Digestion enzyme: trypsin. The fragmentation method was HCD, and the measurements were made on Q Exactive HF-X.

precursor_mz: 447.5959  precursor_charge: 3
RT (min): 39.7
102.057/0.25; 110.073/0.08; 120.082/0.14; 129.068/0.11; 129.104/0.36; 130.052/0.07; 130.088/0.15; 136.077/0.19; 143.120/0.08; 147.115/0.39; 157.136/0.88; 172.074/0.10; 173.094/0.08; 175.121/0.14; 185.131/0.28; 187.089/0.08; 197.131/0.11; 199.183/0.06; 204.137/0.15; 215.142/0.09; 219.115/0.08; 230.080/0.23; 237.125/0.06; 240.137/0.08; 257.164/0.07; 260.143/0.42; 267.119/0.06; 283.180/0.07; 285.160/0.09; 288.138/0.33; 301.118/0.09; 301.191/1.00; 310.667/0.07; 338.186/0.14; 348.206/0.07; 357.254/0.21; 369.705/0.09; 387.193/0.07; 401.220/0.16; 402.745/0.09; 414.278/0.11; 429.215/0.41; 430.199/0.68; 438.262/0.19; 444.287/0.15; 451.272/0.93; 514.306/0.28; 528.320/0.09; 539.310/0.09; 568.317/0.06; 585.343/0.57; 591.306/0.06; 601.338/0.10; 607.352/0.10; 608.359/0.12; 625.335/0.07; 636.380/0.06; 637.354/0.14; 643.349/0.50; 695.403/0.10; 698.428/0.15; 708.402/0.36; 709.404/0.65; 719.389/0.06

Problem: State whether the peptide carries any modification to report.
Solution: None.

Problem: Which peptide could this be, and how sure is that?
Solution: KQSGLEIGNLPGK
Est. probability: 0.99

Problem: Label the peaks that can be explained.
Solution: 102.057: immonium E, 120.082: b(2)-18^2, 129.104: y(1)-18, 130.088: y(1)-17, 147.115: y(1), 204.137: y(2), 240.137: b(2)-17, 257.164: b(2), 283.180: y(3)-18, 285.160: int IGN, 301.191: y(3), 387.193: int SGLE, 401.220: b(4), 414.278: y(4), 514.306: b(5), 528.320: y(5), 568.317: y(6)-17, 585.343: y(6), 625.335: b(6)-18, 643.349: b(6), 698.428: y(7)